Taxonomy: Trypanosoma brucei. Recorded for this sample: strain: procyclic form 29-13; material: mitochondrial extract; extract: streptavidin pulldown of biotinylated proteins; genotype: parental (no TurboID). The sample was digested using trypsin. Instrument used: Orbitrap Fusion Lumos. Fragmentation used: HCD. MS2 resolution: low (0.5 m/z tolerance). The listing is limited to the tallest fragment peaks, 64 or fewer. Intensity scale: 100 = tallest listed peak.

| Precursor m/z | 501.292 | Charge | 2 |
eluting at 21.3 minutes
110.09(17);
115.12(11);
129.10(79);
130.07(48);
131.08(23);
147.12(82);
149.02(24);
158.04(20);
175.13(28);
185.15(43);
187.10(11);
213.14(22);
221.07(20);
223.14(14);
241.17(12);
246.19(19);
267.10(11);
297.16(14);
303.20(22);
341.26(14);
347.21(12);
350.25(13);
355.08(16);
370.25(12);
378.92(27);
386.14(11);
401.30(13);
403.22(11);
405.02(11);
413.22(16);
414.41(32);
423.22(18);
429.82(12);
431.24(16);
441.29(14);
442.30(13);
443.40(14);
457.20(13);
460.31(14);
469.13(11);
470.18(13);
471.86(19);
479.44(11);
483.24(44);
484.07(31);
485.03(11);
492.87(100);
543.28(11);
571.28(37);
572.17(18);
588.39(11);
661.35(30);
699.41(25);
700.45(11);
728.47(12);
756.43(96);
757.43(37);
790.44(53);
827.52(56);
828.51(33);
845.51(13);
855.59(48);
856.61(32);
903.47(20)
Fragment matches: y1 +K 147.12, y2 +V 246.19, y3 +G 303.20, y4 +Q 431.24, y6 +TE 661.35, y8 +AL 845.51, y8++ 423.22, b3 +RAL 341.26, b5 +TE 571.28, b6 +Q 699.41, b7 +G 756.43, b8 +V 855.59, a1 129.10, y5-NH3 or a5 543.28, b5 iso1 572.17, b6 iso1 700.45, b7 iso1 757.43, b8 iso1 856.61
Proposed peptides: {"RALTEQGVK": 0.99}
Mods: none
Molecular formula: C42H76N14O14
Monoisotopic mass: 1000.5665 Da
Bonds covered: 6 of 8
Protein: Putative enoyl-CoA reductase (ENCR, Q57ZC7)
Position in protein: 62-70
Organism: Trypanosoma brucei